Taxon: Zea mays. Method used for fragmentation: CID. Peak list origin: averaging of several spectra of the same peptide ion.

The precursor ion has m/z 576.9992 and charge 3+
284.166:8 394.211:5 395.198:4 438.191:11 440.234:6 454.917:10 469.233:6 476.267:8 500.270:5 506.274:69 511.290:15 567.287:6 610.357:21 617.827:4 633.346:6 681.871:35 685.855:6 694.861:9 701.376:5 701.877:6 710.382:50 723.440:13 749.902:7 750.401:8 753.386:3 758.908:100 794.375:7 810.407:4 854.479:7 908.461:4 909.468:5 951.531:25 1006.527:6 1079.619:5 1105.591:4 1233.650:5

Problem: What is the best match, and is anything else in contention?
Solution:
  VIPGPGEKPMIVVQHK | 99%

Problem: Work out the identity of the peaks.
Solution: 284.166 = y2, 394.211 = y3-H2O, 395.198 = y3-NH3, 438.191 = internal PGPGE, 476.267 = y8++, 506.274 = y14+++, 511.290 = y4, 610.357 = y5, 633.346 = y11++, 681.871 = y12++, 701.376 = y13-H2O++, 701.877 = y13-H2O++ M+1, 710.382 = y13++, 723.440 = y6, 749.902 = y14-H2O++, 750.401 = y14-NH3++, 758.908 = y14++, 854.479 = y7, 951.531 = y8, 1006.527 = b10, 1079.619 = y9